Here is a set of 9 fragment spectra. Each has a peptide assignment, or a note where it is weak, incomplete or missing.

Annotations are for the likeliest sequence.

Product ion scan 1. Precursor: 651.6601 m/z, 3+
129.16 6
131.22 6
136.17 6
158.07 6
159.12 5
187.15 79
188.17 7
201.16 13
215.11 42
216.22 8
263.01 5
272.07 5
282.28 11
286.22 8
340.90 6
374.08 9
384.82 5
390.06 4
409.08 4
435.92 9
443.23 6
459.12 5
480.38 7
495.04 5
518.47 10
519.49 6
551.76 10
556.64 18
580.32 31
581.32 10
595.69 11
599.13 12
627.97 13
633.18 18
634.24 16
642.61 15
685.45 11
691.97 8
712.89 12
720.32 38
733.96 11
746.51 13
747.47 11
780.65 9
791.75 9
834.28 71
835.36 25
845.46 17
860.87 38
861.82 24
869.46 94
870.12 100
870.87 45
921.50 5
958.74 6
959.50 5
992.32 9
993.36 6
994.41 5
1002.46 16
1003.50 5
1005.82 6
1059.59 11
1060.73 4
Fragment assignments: 518.47 y4, 633.18 y5 +D, 746.51 y6 +L, 845.46 y7 +V, 958.74 y8 +L, 1059.59 y9 +T, 599.13 y10(2+) +H, 720.32 y13(2+) +GAN, 834.28 y14(2+) +C[+125.0477], 556.64 y14(3+), 869.46 y15(2+) +A, 580.32 y15(3+), 215.11 b2 +DV, 158.07 y1-17, 187.15 a2, 1060.73 y9 isotope
Top hit: DVAC[+125.0477]GANHTLVLDSQKR via the M+1 peak
Probability correct: 0.90
Precursor neutral mass: 1951.958 Da (M+1 peak)

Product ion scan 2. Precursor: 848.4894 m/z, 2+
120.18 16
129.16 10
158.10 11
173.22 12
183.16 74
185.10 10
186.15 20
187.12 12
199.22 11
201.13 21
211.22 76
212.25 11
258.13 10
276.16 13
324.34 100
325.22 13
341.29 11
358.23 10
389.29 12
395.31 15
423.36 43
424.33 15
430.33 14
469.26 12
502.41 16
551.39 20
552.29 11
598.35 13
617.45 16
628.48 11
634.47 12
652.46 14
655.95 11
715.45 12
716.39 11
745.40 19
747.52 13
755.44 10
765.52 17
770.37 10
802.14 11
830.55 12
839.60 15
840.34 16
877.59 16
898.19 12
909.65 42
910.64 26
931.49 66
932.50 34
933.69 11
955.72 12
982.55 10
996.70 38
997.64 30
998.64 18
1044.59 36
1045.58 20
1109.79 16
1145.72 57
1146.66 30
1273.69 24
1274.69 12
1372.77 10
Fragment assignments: 276.16 y2 +EK, 389.29 y3 +I, 502.41 y4 +I, 617.45 y5 +D, 745.40 y6 +Q, 931.49 y7 +W, 1044.59 y8 +L, 1145.72 y9 +T, 1273.69 y10 +Q, 1372.77 y11 +V, 211.22 b2 +PI, 324.34 b3 +L, 423.36 b4 +V, 551.39 b5 +Q, 652.46 b6 +T, 765.52 b7 +L, 129.16 y1-18, 258.13 y2-18, 634.47 b6-18, 747.52 b7-18, 183.16 a2, 395.31 a4, 839.60 p-18(2+), 424.33 b4 isotope, 932.50 y7 isotope, 1045.58 y8 isotope, 1146.66 y9 isotope, 1274.69 y10 isotope
Top hit: PILVQTLWQDIIEK
Probability correct: 0.99
Formula: C80H130N18O22
Intensity explained: 59%
Precursor neutral mass: 1694.964 Da

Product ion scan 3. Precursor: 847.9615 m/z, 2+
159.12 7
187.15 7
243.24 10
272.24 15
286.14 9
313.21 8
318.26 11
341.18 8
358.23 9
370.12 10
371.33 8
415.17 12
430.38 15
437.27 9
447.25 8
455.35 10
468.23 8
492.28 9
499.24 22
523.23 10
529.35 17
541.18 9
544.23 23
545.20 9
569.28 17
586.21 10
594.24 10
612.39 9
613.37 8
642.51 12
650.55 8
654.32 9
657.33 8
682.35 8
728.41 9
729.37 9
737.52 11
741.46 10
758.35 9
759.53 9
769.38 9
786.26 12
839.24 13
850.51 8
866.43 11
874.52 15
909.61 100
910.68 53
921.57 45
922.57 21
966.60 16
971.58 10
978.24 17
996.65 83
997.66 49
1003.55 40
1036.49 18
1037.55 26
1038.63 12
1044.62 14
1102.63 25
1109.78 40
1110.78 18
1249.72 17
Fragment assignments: 430.38 y4, 529.35 y5 +V, 642.51 y6 +I, 741.46 y7 +V, 909.61 y9 +PA, 455.35 y9(2+), 996.65 y10 +S, 1109.78 y11 +L, 187.15 b2 +N[+0.9840]A, 358.23 b4 +GN, 586.21 b5 +C[+125.0477], 786.26 b7 +LS, 341.18 b4-17, 866.43 b8-17, 1036.49 b10-17, 159.12 a2, 758.35 a7, 839.24 p-18(2+), 910.68 y9 isotope, 997.66 y10 isotope, 1110.78 y11 isotope
Top hit: N[+0.9840]AGNC[+125.0477]LSPAVIVGLLK
Probability correct: 0.65
Other possibilities: NAGN[+0.9840]C[+125.0477]LSPAVIVGLLK, 0.25
Precursor neutral mass: 1693.908 Da

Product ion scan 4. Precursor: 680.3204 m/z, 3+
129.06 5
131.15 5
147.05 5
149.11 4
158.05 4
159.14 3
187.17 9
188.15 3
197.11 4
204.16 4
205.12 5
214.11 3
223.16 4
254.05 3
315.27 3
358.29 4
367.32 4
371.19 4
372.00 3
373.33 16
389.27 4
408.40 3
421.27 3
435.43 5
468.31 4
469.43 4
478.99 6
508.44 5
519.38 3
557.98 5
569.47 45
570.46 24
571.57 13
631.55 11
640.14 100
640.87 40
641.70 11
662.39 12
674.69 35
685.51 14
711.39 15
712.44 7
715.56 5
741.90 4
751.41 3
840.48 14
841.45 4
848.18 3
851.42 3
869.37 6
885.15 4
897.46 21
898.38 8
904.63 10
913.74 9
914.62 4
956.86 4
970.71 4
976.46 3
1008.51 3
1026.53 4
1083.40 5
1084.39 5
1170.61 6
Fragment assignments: 147.05 y1 +K, 204.16 y2 +G, 367.32 y3 +Y, 468.31 y4 +T, 711.39 y7 +GDA, 840.48 y8 +E, 897.46 y9 +G, 1026.53 y10 +E, 1083.40 y11 +G, 1170.61 y12 +S, 885.15 y17(2+), 913.74 y18(2+) +G, 970.71 y19(2+) +N, 214.11 b2 +VN, 408.40 b4 +GH, 869.37 b8, 187.17 y2-17, 904.63 y18-18(2+), 197.11 b2-17, 851.42 b8-18, 674.69 p-18(3+), 712.44 y7 isotope, 841.45 y8 isotope, 898.38 y9 isotope
Top hit: VNGHKFSVSGEGEGDATYGK
Probability correct: 0.99
Formula: C87H131N25O32
Intensity explained: 32%
Precursor neutral mass: 2037.939 Da

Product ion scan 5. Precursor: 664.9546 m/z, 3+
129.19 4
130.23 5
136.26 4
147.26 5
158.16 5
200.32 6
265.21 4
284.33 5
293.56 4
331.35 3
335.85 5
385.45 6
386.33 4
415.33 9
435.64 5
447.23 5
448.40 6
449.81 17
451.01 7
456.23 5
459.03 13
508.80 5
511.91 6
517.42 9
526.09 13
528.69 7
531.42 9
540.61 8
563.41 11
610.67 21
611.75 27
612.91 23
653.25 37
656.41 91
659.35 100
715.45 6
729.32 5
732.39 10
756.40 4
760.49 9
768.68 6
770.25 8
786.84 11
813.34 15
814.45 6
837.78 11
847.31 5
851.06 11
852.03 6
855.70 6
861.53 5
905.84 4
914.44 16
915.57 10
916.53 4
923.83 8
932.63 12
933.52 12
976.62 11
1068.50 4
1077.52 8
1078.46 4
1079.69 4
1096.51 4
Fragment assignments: 456.23 y4, 813.34 y6 +C[+125.0477]E, 914.44 y7 +T, 1077.52 y8 +Y, 786.84 y12(2+), 851.06 y13(2+) +E, 932.63 y14(2+) +Y, 715.45 b5, 415.33 b6(2+) +N, 459.03 b7(2+) +S, 540.61 b8(2+) +Y, 923.83 b14(2+), 129.19 y1-18, 449.81 b7-18(2+), 760.49 b11-18(2+), 265.21 a2, 659.35 p-18(3+), 136.26 imm(Y), 814.45 y6 isotope, 915.57 y7 isotope, 1078.46 y8 isotope
Top hit: EYERHNSYTC[+125.0477]EATHK
Probability correct: 0.90
Precursor neutral mass: 1991.842 Da

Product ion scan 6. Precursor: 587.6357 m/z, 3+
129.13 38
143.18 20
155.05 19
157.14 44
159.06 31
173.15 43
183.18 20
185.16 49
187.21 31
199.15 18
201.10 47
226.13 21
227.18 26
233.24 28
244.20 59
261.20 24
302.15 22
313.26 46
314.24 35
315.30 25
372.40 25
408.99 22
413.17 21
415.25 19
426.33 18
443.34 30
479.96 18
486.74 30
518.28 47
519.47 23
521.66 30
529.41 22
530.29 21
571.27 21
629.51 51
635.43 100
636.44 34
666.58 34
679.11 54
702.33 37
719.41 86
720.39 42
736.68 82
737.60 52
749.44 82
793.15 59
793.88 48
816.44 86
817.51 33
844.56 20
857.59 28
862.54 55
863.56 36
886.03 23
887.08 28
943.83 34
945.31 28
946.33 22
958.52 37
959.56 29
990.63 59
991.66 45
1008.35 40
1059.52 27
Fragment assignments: 372.40 y9(2+), 857.59 y11 +GG, 529.41 y13(2+) +AE, 187.21 b3(2+) +KFP, 702.33 b6 +EEA, 793.15 b18(2+), 157.14 y1-18, 629.51 y7 or y15(2+)
Top hit: KFPEEAAEGGGGAGLVGGR via the M+2 peak
Probability correct: 0.40
Precursor neutral mass: 1759.885 Da (M+2 peak)

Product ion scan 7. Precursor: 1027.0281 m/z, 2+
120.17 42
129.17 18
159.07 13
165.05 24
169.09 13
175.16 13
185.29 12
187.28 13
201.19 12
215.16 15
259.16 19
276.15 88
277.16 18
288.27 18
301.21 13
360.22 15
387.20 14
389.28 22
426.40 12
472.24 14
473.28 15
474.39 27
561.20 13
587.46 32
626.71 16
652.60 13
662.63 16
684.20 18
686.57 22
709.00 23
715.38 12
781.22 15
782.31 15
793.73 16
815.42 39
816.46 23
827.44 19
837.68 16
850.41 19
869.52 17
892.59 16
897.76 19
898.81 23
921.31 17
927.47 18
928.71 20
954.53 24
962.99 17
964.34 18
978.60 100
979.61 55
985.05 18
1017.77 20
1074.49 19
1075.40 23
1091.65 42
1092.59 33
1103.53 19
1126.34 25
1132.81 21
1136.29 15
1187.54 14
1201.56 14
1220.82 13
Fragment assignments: 175.16 y1 +R, 288.27 y2 +I, 387.20 y3 +V, 474.39 y4 +S, 587.46 y5 +L, 686.57 y6 +V, 978.60 y8 +YE, 1091.65 y9 +I, 276.15 b2 +FQ, 389.28 b3 +L, 1074.49 b8, 259.16 b2-17, 472.24 b4-18, 473.28 b4-17, 815.42 b6-18 or y7, 1017.77 p-18(2+), 979.61 y8 isotope, 1092.59 y9 isotope
Top hit: FQLTDC[+125.0477]QIYEVLSVIR via the M+1 peak
Probability correct: 0.90
Precursor neutral mass: 2052.042 Da (M+1 peak)

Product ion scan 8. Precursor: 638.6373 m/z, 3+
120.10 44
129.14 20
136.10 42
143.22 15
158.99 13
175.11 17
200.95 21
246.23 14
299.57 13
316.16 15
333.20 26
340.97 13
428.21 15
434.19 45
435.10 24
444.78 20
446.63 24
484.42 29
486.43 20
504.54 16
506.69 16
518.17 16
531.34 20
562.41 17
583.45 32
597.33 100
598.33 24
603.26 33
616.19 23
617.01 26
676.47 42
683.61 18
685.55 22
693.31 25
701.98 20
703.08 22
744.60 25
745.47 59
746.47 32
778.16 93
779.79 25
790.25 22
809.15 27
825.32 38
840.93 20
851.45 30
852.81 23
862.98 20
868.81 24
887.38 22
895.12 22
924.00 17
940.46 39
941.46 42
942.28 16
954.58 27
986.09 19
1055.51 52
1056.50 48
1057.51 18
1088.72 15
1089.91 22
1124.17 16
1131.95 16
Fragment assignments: 175.11 y1 +R, 246.23 y2 +A, 333.20 y3 +S, 434.19 y4 +T, 597.33 y5 +Y, 825.32 y6 +C[+125.0477], 940.46 y7 +D, 1055.51 y8 +D, 779.79 y13(2+), 486.43 b4, 745.47 b7 +MAG, 1088.72 b10 +IDD, 316.16 y3-17, 136.10 imm(Y), 598.33 y5 isotope, 746.47 b7 isotope
Top hit: KLLMMAGIDDC[+125.0477]YTSAR via the M+1 peak
Probability correct: 0.90
Precursor neutral mass: 1912.890 Da (M+1 peak)

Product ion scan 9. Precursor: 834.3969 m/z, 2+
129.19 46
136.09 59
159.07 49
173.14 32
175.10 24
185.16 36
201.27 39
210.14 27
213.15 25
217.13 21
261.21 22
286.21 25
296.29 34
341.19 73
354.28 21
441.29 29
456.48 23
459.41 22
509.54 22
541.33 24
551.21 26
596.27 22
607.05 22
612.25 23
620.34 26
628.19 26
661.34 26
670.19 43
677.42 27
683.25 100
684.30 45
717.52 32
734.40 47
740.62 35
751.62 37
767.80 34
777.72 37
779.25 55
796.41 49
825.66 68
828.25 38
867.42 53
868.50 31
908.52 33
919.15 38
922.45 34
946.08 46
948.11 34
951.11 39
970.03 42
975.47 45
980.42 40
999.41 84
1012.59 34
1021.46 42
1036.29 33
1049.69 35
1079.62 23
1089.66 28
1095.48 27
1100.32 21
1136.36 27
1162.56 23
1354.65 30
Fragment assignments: 175.10 y1 +R, 596.27 y6, 683.25 y7 +S, 796.41 y8 +I, 867.42 y9 +A, 1095.48 y10 +C[+125.0477], 620.34 y12(2+) +GS, 677.42 y14(2+) +GG, 777.72 y16(2+) +SI, 201.27 b2 +IS, 296.29 b3-18, 173.14 a2, 286.21 a3, 136.09 imm(Y), 684.30 y7 isotope, 868.50 y9 isotope
Top hit: ISIGGGSC[+125.0477]AISGGYGSR via the M+1 peak
Probability correct: 0.90
Precursor neutral mass: 1666.779 Da (M+1 peak)

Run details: Derived from Homo sapiens. Anti-alpha-synuclein immunoprecipitation, on-bead reduction, iodoacetamide alkylation, SMART Digest trypsin at 70°C; nanoLC on 50 cm EasySpray column, 60 min gradient; Orbitrap Fusion Lumos or Q Exactive, HCD with ion trap MS2, label-free MaxQuant quantification. Proteolysis was carried out with trypsin. Expect fragment mass errors of up to 0.5 m/z.